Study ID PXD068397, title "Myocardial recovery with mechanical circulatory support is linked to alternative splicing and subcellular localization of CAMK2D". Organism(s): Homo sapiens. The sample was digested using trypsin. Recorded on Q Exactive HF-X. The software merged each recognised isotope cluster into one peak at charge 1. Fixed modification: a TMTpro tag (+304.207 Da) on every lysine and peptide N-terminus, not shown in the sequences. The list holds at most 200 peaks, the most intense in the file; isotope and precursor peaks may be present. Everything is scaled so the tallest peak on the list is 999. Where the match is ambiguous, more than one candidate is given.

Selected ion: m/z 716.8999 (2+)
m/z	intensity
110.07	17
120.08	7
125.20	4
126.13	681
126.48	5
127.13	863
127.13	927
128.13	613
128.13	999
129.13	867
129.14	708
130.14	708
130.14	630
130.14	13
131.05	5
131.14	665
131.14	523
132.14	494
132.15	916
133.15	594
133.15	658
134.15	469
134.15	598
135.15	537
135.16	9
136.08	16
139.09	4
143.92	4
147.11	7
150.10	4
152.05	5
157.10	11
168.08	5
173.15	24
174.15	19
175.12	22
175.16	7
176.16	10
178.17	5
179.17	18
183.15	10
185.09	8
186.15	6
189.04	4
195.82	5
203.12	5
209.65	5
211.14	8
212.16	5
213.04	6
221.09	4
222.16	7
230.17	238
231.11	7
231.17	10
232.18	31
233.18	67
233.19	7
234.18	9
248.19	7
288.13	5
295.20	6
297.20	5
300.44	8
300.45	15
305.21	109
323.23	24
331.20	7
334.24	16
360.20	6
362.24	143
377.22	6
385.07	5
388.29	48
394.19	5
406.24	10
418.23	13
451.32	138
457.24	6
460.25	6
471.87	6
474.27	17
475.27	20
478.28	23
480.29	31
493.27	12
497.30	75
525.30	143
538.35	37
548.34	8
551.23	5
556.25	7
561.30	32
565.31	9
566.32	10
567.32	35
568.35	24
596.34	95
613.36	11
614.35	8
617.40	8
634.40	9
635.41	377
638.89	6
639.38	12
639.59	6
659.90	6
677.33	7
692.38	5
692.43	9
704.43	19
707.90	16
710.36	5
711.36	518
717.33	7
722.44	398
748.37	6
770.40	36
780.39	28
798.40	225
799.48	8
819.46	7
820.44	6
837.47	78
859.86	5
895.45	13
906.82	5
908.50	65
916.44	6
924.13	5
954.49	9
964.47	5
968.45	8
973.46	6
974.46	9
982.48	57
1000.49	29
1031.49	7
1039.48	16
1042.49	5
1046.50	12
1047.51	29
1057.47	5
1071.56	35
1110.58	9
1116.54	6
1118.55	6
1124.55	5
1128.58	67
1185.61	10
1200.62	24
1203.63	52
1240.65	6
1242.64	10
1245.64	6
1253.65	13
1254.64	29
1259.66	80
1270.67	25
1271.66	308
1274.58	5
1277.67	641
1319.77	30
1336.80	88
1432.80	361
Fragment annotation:
  451.32 y1
  538.35 y2
  635.41 y3
  722.44 y4
  837.47 y5
  908.50 y6
  1071.56 y7
  362.24 b1
  525.30 b2
  596.34 b3
  711.36 b4
  798.40 b5
  895.45 b6
  982.48 b7
  617.40 y3-H2O
  704.43 y4-H2O
  819.46 y5-H2O
  820.44 y5-NH3
  780.39 b5-H2O
  964.47 b7-H2O
  334.24 a1
  497.30 a2
  568.35 a3
  770.40 a5
  954.49 a7
  707.90 prec-H2O²⁺
  1432.80 prec
  157.10 int. SP-CO
  185.09 int. SP
  136.08 imm Y
  305.21 whole tag
  126.13 tag reporter
  127.13 tag reporter
  127.13 tag reporter
  128.13 tag reporter
  128.13 tag reporter
  129.13 tag reporter
  129.14 tag reporter
  130.14 tag reporter
  130.14 tag reporter
  130.14 tag reporter
  131.14 tag reporter
  131.14 tag reporter
  132.14 tag reporter
  132.15 tag reporter
  133.15 tag reporter
  133.15 tag reporter
  134.15 tag reporter
  134.15 tag reporter
  135.15 tag reporter
  135.16 tag reporter
Sequences that fit:
1) GYADSPSK: 0.99
Modified residues: only the fixed ones
Precursor mass error: -0.2 ppm
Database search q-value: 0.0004
Source protein: Adenylyl cyclase-associated protein 1 (CAP1, Q01518)
Residues: 30-37
Taxon: Homo sapiens
Observed mass: 1431.785 Da